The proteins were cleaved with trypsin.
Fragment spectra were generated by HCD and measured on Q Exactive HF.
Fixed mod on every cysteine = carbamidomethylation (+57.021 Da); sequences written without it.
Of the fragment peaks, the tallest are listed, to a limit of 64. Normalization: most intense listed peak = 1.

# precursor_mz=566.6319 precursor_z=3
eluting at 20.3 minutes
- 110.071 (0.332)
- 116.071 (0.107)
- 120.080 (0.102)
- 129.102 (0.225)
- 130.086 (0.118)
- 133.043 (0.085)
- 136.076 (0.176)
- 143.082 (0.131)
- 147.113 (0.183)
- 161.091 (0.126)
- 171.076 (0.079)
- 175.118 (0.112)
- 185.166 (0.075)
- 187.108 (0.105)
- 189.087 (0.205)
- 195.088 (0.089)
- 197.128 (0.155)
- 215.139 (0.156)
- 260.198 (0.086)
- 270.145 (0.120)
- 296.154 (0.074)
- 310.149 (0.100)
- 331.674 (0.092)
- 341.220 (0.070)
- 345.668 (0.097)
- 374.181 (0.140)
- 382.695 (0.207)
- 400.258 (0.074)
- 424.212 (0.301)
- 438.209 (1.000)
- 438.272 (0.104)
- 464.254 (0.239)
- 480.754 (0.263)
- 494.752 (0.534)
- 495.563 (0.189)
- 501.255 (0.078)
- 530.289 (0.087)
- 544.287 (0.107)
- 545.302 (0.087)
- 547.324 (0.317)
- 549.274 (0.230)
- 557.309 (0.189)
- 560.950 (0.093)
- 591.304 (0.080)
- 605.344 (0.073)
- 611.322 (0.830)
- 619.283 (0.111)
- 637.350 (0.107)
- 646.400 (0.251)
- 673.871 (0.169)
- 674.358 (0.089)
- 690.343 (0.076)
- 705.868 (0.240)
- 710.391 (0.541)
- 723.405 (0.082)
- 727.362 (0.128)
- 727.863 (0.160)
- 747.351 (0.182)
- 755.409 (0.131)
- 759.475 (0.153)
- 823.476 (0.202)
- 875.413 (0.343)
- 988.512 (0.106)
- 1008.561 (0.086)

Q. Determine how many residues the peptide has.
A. A total of 16 residues.

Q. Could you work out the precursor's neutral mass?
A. 1696.874 Da [(m/z − 1.00728) × 3].

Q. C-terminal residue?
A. Lysine, written K.

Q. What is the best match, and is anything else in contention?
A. STVHGHAGQLVFGM(ox)LK (very high)

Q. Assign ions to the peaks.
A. {"y1": 147.113, "y2": 260.198, "y4": 464.254, "y5": 611.322, "y6": 710.391, "y7": 823.476, "y9": 1008.561, "y12²⁺": 637.350, "y13²⁺": 705.868, "y14²⁺": 755.409, "b2": 189.087, "b6²⁺": 310.149, "b7": 690.343, "b7²⁺": 345.668, "b8": 747.351, "b8²⁺": 374.181, "b9": 875.413, "b9²⁺": 438.209, "b10²⁺": 494.752, "b11²⁺": 544.287, "y1-H2O": 129.102, "y1-NH3": 130.086, "y4-CH4SO": 400.258, "y5-CH4SO": 547.324, "y7-CH4SO": 759.475, "y12-CH4SO²⁺": 605.344, "y13-CH4SO²⁺": 673.871, "y14-CH4SO²⁺": 723.405, "b2-H2O": 171.076, "b3-H2O": 270.145, "a2": 161.091, "prec-CH4SO³⁺": 545.302, "prec-NH3³⁺": 560.950, "internal HG": 195.088, "internal QLV": 341.220, "H immonium": 110.071, "F immonium": 120.080}

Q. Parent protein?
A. purine-nucleoside phosphorylase (SMAX5B_006013, A0A2U9BI66), residues 264 to 279 (not unique: other genes encoding it, 1).

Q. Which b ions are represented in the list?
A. b2, b6, b7, b8, b9, b10 and b11.

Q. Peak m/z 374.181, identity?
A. m/z 374.181 = b8²⁺; the first 8 residues (STVHGHAG), charge 2+.